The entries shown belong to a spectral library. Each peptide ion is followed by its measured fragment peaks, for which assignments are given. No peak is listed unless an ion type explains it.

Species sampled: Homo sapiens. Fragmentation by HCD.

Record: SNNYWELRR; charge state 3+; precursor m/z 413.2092
112.088, 6 imm. R-NH3
136.077, 21 imm. Y
159.093, 15 imm. W
175.120, 36 y1
184.073, 8 b2-H2O
185.057, 19 b2-NH3
202.083, 33 b2
222.657, 27 y3^2+
250.120, 17 internal-NY-CO
278.114, 4 internal-NY
278.173, 3 y4-H2O^2+
287.179, 29 y4^2+
299.101, 7 b3-NH3
314.195, 3 y2-NH3
316.130, 4 b3
371.706, 11 y5-NH3^2+
380.219, 62 y5^2+
427.279, 9 y3-NH3
444.305, 6 y3
452.747, 4 y6-H2O^2+
453.242, 6 y6-NH3^2+
461.751, 53 y6^2+
510.259, 32 y7-NH3^2+
518.773, 97 y7^2+
519.275, 100 y7^2+ M+1
556.323, 24 y4-NH3
567.281, 33 y8-NH3^2+
573.350, 7 y4
575.795, 32 y8^2+
742.407, 15 y5-NH3
759.427, 3 y5
Est. probability: 99%

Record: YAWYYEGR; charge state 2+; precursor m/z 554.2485
136.076, 86 imm. Y
158.092, 2 y1-NH3
159.092, 77 imm. W
175.119, 12 y1
207.113, 62 a2
215.113, 2 y2-NH3
232.140, 23 y2
235.107, 22 b2
258.123, 6 internal-AW
299.139, 9 internal-YY-CO
322.155, 16 internal-WY-CO
327.133, 6 internal-YY
350.147, 7 internal-WY
361.183, 15 y3
421.186, 7 b3
428.687, 15 y6-NH3^2+
507.220, 5 y4-NH3
524.246, 68 y4
670.284, 5 y5-NH3
687.308, 100 y5
873.387, 88 y6
944.425, 33 y7
Est. probability: 99%